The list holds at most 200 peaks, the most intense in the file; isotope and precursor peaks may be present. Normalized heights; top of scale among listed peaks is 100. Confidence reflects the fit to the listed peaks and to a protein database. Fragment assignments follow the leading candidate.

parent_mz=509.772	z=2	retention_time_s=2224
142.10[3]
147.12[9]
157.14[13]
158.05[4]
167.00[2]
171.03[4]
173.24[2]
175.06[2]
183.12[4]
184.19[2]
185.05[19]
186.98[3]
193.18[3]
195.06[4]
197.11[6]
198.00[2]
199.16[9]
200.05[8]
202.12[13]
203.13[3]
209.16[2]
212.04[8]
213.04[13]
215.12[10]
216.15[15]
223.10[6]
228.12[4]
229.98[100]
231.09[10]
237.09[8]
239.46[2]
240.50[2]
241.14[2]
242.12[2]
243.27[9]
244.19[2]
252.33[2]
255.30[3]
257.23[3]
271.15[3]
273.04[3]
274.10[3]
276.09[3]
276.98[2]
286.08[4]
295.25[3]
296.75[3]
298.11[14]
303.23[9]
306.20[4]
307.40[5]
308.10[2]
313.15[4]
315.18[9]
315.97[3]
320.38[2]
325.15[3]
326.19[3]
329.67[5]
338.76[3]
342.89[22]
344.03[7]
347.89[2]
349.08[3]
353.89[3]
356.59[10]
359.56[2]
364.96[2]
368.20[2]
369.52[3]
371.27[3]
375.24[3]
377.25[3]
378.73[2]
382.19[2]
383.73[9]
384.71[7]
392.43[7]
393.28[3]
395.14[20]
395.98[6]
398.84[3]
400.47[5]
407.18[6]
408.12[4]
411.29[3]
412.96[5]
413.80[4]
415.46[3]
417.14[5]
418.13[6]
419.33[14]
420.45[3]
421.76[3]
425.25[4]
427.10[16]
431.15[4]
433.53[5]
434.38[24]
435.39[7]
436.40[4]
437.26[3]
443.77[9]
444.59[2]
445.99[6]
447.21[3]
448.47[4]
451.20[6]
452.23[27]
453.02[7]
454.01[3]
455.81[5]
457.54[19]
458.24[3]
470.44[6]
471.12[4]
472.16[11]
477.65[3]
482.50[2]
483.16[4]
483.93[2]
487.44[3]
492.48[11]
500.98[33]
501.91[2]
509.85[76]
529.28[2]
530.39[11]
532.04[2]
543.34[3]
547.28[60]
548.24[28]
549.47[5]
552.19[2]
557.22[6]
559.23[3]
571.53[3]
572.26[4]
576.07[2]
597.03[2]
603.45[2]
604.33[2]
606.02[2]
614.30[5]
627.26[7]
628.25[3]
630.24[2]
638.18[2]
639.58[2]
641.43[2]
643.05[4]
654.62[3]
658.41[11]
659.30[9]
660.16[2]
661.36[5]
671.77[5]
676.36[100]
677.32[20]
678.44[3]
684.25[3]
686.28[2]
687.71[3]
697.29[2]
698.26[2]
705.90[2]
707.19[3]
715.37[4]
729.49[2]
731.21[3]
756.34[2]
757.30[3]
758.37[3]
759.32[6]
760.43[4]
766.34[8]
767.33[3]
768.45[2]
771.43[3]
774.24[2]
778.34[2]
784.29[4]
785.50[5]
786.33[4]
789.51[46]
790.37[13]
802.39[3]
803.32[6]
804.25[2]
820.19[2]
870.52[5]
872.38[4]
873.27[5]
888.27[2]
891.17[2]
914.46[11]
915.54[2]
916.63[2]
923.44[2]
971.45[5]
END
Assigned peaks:
  147.12 y1
  202.12 a2
  213.04 b2-NH3
  229.98 b2
  303.23 y2
  315.18 a3
  342.89 b3
  395.14 y6^2
  434.38 y3
  435.39 y3 M+1
  452.23 y7^2
  472.16 b4
  500.98 precursor-H2O^2
  547.28 y4
  548.24 y4 M+1
  658.41 y5-H2O
  676.36 y5
  677.32 y5 M+1
  789.51 y6
  790.37 y6 M+1
  872.38 b7
Top candidate: DNLELMRK (high, 99%)
PTMs: none; Bonds covered: 7 of 7; Neutral mass: 1017.529 Da; Order taken from the database: none

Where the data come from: The specimen is from Filifactor alocis. Experimental condition: material: cells; medium: fastidious anaerobe agar; time: 3 days; extract: tryptic digest (PreOmics iST). Enzyme: trypsin. Recorded with HCD fragmentation (instrument: Orbitrap Fusion). Fragment tolerance: 0.5 m/z.